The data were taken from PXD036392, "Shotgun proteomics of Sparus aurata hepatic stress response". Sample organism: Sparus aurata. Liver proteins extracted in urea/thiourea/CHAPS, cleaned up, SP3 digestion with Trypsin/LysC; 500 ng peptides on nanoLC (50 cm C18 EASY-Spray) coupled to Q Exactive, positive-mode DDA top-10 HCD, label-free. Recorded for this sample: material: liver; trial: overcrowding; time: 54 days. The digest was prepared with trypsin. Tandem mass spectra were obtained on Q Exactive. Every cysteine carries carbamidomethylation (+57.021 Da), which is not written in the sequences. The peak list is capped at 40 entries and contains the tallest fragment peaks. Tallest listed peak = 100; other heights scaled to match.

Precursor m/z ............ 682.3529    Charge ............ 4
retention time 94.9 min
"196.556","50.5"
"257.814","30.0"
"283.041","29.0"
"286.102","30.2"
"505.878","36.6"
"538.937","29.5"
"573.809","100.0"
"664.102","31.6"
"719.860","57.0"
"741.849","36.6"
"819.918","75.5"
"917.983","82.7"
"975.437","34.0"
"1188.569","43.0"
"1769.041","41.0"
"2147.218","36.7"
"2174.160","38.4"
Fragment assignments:
- y11 2+, 573.809
- y13 2+, 719.860
- y15 2+, 819.918
- y17 2+, 917.983
Peptide: VSDTTFAGIPVTVYEPPAGGEGHLRR
Est. probability: 60%
Neutral mass: 2725.382 Da